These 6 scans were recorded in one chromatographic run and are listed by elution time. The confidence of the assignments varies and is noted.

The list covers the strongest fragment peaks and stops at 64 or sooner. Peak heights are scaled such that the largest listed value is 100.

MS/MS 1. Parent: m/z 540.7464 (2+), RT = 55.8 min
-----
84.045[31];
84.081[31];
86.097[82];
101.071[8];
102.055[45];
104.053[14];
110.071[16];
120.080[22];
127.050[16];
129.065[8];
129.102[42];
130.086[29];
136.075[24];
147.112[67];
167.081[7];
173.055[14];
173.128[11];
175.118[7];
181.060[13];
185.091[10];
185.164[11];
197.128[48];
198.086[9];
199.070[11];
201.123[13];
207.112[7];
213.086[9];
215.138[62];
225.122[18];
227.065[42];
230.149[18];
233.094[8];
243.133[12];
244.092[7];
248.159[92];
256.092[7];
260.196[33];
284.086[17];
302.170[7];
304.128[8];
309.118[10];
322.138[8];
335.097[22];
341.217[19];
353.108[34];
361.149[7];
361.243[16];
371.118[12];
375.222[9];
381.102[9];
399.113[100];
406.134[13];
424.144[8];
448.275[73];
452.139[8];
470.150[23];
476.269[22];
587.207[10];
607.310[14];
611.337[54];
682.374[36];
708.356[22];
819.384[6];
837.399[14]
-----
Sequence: QDEATEM(ox)LK
Conf.: tentative
Marked peaks: 84.045 (immonium E-H2O); 84.081 (immonium K-NH3); 86.097 (immonium L/I); 101.071 (a1); 102.055 (immonium E); 104.053 (immonium M); 129.102 (y1-H2O); 130.086 (y1-NH3); 147.112 (y1); 227.065 (b2-NH3); 244.092 (b2); 260.196 (y2); 708.356 (y6); 819.384 (y7-H2O); 837.399 (y7)

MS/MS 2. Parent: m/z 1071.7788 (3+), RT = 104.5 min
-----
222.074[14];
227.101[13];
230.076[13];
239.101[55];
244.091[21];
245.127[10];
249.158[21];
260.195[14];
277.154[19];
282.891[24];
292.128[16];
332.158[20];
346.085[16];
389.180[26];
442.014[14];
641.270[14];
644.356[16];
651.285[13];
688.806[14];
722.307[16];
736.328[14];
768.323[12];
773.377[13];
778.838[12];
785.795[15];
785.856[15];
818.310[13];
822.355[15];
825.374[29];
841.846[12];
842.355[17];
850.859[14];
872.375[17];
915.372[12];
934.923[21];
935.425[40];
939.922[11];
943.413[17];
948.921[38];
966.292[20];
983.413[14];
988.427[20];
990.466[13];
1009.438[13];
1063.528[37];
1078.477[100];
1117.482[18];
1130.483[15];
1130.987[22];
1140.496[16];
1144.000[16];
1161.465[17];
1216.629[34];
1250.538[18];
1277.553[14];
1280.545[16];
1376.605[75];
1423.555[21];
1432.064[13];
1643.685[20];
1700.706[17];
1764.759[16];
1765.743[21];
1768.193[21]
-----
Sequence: FPSSAAGGSGPSHGSGGTGSGPVFNEDNDDDLYG picked at isotope +1
Conf.: good
Modifications: none
Marked peaks: 239.101 (y2); 245.127 (b2); 332.158 (b3); 346.085 (int. DDD); 778.838 (b19^2+); 822.355 (b20^2+); 841.846 (b21-H2O^2+); 850.859 (b21^2+); 939.922 (b23-H2O^2+); 948.921 (b23^2+); 1140.496 (b13); 1144.000 (b26^2+); 1432.064 (y31-H2O^2+); 1643.685 (b20); 1700.706 (b21)

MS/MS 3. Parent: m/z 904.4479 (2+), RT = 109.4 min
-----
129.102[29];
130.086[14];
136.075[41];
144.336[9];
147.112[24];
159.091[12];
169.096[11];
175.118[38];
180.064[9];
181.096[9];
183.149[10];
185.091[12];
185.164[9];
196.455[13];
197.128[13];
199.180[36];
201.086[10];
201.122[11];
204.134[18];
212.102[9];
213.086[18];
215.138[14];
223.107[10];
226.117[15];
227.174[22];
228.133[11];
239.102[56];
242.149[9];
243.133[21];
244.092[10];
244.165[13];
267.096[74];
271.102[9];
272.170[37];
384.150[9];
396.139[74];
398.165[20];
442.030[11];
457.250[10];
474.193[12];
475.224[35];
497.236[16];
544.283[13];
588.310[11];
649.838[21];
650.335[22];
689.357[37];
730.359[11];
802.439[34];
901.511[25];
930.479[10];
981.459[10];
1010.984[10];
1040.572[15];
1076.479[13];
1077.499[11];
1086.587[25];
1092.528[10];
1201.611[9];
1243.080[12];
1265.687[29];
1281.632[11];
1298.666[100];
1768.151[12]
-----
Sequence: no peptide assigned

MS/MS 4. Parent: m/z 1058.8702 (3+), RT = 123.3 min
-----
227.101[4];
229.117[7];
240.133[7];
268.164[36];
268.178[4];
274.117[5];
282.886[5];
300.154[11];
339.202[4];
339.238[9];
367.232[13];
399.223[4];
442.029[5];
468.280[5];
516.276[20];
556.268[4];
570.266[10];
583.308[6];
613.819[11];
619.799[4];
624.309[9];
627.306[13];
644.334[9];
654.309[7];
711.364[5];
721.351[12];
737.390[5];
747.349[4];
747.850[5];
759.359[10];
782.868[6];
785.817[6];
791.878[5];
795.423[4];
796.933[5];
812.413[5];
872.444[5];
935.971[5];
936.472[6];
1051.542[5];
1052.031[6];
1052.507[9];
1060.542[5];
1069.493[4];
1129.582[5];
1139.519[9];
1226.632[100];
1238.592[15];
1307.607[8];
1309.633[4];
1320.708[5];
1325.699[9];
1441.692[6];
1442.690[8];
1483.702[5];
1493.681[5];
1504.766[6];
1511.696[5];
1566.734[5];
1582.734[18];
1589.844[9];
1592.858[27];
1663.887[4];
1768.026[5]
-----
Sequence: no confident match

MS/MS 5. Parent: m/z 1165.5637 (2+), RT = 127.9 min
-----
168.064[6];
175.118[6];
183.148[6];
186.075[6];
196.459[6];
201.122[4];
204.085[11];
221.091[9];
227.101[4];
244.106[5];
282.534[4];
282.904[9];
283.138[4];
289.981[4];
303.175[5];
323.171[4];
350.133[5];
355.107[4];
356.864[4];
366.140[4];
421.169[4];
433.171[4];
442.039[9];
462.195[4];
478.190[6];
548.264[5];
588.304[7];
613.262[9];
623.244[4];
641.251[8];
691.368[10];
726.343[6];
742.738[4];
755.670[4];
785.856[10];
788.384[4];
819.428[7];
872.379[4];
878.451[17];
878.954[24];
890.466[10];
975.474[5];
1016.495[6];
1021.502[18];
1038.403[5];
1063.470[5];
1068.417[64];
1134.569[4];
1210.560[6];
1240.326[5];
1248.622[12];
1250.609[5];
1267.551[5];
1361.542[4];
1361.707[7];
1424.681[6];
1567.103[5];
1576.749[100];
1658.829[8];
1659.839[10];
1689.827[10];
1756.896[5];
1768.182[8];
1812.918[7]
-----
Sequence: no reliable match

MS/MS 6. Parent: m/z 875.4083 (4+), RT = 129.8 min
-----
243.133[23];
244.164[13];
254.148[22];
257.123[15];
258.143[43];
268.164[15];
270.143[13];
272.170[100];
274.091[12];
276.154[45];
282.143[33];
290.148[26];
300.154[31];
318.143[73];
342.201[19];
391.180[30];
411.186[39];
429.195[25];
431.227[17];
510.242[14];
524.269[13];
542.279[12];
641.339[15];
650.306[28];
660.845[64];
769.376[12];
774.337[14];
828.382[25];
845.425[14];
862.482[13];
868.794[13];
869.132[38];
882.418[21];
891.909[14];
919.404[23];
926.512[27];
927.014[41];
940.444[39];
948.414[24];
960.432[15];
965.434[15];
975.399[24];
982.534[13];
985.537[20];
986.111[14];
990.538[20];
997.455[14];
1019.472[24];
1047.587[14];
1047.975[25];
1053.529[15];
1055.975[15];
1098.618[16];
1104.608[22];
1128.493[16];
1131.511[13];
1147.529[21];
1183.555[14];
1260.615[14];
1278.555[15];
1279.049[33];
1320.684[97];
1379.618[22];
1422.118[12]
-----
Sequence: unidentified

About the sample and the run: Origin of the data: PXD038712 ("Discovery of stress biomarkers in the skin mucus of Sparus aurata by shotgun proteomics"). The sample material stems from Sparus aurata. Recorded for this sample: material: skin mucus; treatment: hypoxia. Enzyme used for proteolysis: trypsin. What were the spectra measured on? Q Exactive.